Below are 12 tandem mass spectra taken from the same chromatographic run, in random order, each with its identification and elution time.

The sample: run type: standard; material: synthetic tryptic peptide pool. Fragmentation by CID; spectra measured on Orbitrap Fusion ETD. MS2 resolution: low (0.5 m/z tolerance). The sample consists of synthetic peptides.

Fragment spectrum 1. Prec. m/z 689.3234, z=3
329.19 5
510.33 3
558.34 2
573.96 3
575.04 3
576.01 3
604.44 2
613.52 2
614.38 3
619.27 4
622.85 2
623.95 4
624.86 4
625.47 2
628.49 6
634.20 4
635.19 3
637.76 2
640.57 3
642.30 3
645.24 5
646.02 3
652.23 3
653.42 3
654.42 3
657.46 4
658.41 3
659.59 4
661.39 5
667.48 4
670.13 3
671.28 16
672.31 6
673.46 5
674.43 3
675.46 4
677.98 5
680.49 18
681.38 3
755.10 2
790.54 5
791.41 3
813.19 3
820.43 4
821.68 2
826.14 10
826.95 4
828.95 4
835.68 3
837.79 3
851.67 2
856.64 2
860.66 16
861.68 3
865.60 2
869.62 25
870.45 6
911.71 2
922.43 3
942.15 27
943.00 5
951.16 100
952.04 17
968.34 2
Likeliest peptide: GDGPC[Carbamidomethyl]HPAAGVNIHPVASYF 99%
Peak annotations: 951.16 = b19++ | 942.15 = b19-H2O++ | 869.62 = b18++ | 860.66 = b18-H2O++ | 826.14 = b17++ | 329.19 = y2 | 820.43 = y7
Elution time: 37.9 minutes

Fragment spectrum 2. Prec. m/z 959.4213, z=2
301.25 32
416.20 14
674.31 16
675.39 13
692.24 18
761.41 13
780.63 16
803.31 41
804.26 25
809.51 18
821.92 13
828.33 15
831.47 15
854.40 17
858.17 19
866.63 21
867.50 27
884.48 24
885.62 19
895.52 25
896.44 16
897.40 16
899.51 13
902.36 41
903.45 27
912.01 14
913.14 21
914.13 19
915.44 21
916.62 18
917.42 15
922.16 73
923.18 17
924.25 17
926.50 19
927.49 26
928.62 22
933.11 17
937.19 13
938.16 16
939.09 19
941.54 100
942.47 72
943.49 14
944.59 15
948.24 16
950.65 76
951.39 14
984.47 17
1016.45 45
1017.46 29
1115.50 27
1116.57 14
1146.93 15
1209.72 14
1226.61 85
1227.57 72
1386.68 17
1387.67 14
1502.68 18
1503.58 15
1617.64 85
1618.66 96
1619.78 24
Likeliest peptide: VSEDTC[Carbamidomethyl]PLNVHSYDPQG 99%
Peak annotations: 1618.66 = b14 13C | 1226.61 = y11 | 1617.64 = b14 | 950.65 = p-H2O++ | 922.16 = b16++ | 1227.57 = y11 13C | 1016.45 = y9 | 902.36 = y8 | 803.31 = y7 | 301.25 = y3 | 1017.46 = y9 13C | 903.45 = y8 13C | 1115.50 = b10 | 804.26 = y7 13C | 884.48 = y8-H2O or b8-H2O | 866.63 = y15++ | 1502.68 = b13 | 692.24 = b6 | 809.51 = b14++ | 1386.68 = y12 | 674.31 = b6-H2O | 1503.58 = b13 13C | 1387.67 = y12 13C | 416.20 = y4 | 1116.57 = b10 13C | 761.41 = a7
Elution time: 31.4 minutes

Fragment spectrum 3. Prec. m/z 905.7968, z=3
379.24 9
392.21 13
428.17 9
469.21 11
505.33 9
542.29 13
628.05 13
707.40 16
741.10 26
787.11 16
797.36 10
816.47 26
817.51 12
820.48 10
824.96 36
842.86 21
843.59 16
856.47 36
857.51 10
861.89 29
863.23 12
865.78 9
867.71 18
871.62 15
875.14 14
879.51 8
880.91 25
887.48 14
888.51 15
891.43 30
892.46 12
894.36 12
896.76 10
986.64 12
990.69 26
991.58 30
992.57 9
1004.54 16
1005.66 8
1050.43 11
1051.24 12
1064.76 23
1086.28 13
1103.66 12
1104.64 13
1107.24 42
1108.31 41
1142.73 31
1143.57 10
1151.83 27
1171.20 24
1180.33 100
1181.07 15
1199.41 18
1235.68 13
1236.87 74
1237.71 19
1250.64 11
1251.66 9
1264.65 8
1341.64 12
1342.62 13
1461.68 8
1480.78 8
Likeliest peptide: DQLGSSFYSHLPELHIFQIKGEIG 99%
Peak annotations: 1180.33 = y21++ | 1236.87 = y22++ | 1107.24 = b19++ | 856.47 = b15++ | 824.96 = y22+++ | 1142.73 = y20-H2O++ | 891.43 = y8 | 1151.83 = y20++ | 741.10 = y13++ | 1171.20 = b20++ or y21-H2O++ | 1064.76 = y18++ | 867.71 = y23+++ | 1004.54 = y9 | 628.05 = y11++ | 1235.68 = b11 | 986.64 = b17++ or y9-H2O | 892.46 = y8 13C | 1050.43 = b18++ | 797.36 = y14++ | 1461.68 = b13 | 1480.78 = y13 | 1005.66 = y9 13C
Elution time: 51.1 minutes

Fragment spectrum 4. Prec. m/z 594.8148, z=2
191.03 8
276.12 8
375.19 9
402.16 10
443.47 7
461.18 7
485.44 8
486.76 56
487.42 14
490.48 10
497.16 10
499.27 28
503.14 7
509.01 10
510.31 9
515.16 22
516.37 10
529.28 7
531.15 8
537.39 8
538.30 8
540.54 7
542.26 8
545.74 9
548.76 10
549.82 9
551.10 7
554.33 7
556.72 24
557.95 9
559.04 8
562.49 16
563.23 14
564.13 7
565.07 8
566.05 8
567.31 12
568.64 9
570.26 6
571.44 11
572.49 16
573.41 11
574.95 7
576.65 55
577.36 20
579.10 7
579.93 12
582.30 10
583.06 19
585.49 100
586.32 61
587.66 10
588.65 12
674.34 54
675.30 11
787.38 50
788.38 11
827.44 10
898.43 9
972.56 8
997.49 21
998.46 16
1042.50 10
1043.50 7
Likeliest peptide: SEGKIGNQVEK 99%
Peak annotations: 585.49 = p-H2O++ | 486.76 = y9++ | 674.34 = y6 | 787.38 = y7 | 515.16 = b5 | 788.38 = y7 13C | 675.30 = y6 13C | 402.16 = b4 | 1042.50 = b10 | 497.16 = b5-H2O | 898.43 = y8-NH3 | 375.19 = y3 | 276.12 = y2 | 972.56 = y9 | 503.14 = y4 | 1043.50 = b10 13C | 554.33 = b6-H2O
Elution time: 11.2 minutes

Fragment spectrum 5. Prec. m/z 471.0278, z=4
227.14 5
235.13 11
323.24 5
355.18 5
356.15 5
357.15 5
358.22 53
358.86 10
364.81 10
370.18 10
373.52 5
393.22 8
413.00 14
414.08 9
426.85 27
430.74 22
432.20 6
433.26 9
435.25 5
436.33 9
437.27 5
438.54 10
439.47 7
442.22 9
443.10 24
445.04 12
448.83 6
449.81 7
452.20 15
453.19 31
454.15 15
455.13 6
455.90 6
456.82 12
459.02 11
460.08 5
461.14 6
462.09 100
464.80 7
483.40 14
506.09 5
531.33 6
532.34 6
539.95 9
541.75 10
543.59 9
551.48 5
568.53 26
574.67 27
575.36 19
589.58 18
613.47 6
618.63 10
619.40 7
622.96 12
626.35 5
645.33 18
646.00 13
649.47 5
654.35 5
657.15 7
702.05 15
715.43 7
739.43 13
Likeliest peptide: PHILLATGLIHPSVAWR 99%
Peak annotations: 358.22 = y6++ | 426.85 = y7++ | 568.53 = y10++ | 645.33 = b6 | 483.40 = y8++ | 459.02 = b9++ | 235.13 = b2 | 539.95 = y9++ | 715.43 = y6 | 531.33 = y4 | 432.20 = y3 | 654.35 = y12++
Elution time: 42.4 minutes

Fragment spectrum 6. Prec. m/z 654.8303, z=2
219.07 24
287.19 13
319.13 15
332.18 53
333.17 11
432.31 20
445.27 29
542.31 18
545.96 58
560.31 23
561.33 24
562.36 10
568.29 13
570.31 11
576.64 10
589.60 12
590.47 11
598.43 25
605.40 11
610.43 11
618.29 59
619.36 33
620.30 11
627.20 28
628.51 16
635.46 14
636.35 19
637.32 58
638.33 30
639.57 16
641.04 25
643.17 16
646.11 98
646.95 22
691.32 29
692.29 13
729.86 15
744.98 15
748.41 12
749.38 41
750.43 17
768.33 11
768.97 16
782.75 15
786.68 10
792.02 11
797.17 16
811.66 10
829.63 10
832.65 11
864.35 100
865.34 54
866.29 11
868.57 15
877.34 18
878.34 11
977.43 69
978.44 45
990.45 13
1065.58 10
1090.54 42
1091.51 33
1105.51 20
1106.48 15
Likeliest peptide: AFLLDMGELDGK 99%
Peak annotations: 864.35 = y8 | 646.11 = p-H2O++ | 977.43 = y9 | 618.29 = y6 | 545.96 = y10++ | 865.34 = y8 13C | 332.18 = b3 | 978.44 = y9 13C | 1090.54 = y10 | 749.38 = y7 | 1091.51 = y10 13C | 691.32 = b6 | 445.27 = b4 | 561.33 = y5 | 219.07 = b2 | 560.31 = b5 | 432.31 = y4 | 1105.51 = b10 | 542.31 = b5-H2O | 877.34 = b8 | 750.43 = y7 13C | 319.13 = y3 | 1106.48 = b10 13C | 692.29 = b6 13C | 990.45 = b9 | 748.41 = b7 | 878.34 = b8 13C | 562.36 = y5 13C
Elution time: 47.9 minutes

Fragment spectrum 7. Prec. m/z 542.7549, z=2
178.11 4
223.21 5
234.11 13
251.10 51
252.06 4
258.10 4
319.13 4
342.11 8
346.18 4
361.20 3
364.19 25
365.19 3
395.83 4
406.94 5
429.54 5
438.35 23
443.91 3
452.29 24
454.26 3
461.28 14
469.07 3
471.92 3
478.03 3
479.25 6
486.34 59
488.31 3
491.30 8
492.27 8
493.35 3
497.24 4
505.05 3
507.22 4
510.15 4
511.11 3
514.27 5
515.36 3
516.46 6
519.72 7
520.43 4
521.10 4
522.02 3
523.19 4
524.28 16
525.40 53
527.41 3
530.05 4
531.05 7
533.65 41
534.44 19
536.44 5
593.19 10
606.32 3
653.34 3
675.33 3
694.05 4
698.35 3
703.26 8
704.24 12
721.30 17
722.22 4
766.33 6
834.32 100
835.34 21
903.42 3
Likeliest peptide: LHLQNC[Carbamidomethyl]HY 99%
Peak annotations: 834.32 = y6 | 486.34 = y7++ | 251.10 = b2 | 533.65 = p-H2O++ | 364.19 = b3 | 452.29 = b7++ | 835.34 = y6 13C | 721.30 = y5 | 234.11 = b2-NH3 | 704.24 = y5-NH3 | 593.19 = y4 | 703.26 = y5-H2O | 492.27 = b4 | 766.33 = b6 | 479.25 = y3 | 223.21 = a2 | 319.13 = y2 | 722.22 = y5 13C | 346.18 = b3-H2O | 365.19 = b3 13C | 903.42 = b7 | 606.32 = b5 | 493.35 = b4 13C
Elution time: 20.1 minutes

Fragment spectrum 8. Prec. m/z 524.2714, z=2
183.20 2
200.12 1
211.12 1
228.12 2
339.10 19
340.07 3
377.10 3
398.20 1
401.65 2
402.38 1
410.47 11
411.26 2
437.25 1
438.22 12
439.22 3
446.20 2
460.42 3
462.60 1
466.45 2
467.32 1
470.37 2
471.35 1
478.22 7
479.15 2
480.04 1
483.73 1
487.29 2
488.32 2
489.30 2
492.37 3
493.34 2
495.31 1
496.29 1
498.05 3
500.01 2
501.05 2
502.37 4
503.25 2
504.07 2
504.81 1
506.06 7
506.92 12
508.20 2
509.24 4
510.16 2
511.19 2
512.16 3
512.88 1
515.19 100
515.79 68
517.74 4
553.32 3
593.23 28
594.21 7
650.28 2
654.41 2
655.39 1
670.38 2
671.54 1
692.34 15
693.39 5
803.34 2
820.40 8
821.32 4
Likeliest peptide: QVQVDTTEK 99%
Peak annotations: 515.19 = p-H2O++ | 593.23 = y5 | 339.10 = b3-NH3 | 692.34 = y6 | 438.22 = b4-NH3 | 410.47 = y7++ | 820.40 = y7 | 594.21 = y5 13C | 478.22 = y4 | 693.39 = y6 13C | 821.32 = y7 13C | 553.32 = b5-NH3 | 439.22 = b4-NH3 13C | 377.10 = y3 | 228.12 = b2 | 479.15 = y4 13C
Elution time: 14.3 minutes

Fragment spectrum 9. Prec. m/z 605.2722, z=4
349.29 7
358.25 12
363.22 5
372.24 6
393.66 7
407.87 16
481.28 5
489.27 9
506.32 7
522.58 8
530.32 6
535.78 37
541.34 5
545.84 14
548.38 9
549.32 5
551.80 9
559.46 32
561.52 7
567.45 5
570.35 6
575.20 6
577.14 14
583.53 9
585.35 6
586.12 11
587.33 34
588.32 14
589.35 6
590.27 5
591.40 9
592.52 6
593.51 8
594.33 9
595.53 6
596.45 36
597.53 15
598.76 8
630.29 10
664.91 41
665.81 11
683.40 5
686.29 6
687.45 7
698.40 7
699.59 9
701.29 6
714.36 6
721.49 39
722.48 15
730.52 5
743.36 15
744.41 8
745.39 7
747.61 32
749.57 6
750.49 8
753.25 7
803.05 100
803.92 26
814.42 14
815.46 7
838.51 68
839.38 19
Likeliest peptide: GLKDESLAYIYHC[Carbamidomethyl]QNHYFC[Carbamidomethyl] 99%
Peak annotations: 803.05 = y11++ | 838.51 = y12++ | 664.91 = y9++ | 721.49 = y10++ | 535.78 = y11+++ | 559.46 = y12+++ | 747.61 = b18+++ | 407.87 = b8++ | 743.36 = b7 | 814.42 = b8 | 545.84 = b10++ | 630.29 = b6 | 489.27 = y3 or b9++ | 744.41 = b7 13C | 815.46 = b8 13C
Elution time: 37.7 minutes

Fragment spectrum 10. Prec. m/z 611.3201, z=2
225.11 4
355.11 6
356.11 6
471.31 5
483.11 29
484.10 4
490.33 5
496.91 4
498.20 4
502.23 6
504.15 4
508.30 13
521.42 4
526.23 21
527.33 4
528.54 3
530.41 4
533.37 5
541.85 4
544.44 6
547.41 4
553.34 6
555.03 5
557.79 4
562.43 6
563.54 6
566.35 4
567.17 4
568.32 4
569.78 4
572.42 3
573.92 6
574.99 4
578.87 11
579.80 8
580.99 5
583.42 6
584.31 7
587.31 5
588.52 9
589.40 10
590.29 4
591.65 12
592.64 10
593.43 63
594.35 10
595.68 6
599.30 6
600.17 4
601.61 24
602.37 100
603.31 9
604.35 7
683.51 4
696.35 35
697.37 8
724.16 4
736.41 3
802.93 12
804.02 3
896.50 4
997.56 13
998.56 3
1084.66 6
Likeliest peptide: HSTTVPQPQAR 99%
Peak annotations: 602.37 = p-H2O++ | 696.35 = y6 | 526.23 = b5 | 997.56 = y9 | 508.30 = b5-H2O | 697.37 = y6 13C | 599.30 = y5 | 1084.66 = y10 | 356.11 = y3-H2O | 471.31 = y4 | 225.11 = b2 | 896.50 = y8 | 527.33 = b5 13C | 998.56 = y9 13C
Elution time: 13.1 minutes

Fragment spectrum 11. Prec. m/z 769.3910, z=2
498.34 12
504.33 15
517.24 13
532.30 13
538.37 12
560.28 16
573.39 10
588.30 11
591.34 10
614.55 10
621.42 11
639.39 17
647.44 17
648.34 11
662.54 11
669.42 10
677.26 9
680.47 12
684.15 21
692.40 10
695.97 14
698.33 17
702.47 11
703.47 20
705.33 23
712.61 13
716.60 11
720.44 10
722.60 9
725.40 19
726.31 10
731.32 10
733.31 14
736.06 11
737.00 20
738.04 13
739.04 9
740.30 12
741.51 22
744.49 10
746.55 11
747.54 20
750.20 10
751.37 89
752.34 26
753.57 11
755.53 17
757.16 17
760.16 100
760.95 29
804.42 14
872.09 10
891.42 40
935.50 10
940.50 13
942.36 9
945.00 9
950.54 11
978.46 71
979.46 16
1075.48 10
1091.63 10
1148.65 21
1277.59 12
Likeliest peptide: FIEGLSSTDAEQLK 99%
Peak annotations: 760.16 = p-H2O++ | 978.46 = y9 | 891.42 = y8 | 1148.65 = y11 | 703.47 = y6 | 647.44 = b6 | 639.39 = y12++ | 560.28 = b5 | 979.46 = y9 13C | 804.42 = y7 | 695.97 = y13++ | 532.30 = a5 | 517.24 = y4 | 1277.59 = y12 | 950.54 = b9 | 588.30 = y5 | 1091.63 = y10
Elution time: 34.9 minutes

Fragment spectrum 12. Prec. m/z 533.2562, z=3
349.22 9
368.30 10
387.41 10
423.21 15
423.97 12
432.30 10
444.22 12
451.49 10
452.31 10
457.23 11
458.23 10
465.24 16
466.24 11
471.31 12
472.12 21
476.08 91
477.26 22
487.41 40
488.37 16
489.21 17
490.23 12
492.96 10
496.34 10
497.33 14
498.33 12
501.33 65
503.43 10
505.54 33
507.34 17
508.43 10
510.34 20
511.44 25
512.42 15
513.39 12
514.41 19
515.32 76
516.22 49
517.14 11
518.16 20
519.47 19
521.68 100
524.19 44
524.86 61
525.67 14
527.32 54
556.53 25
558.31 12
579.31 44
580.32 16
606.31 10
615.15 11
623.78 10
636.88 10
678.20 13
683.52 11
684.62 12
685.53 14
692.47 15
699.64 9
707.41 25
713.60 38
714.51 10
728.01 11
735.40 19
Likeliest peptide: GDGPC[Carbamidomethyl]HPAAGVNIHPV 99%
Peak annotations: 476.08 = y14+++ | 527.32 = p-H2O+++ | 579.31 = y5 | 713.60 = y14++ | 556.53 = y11++ | 510.34 = b11++ | 735.40 = y7 | 465.24 = y4 | 580.32 = y5 13C | 692.47 = b14++ | 432.30 = b9++ | 623.78 = b13++
Elution time: 26.2 minutes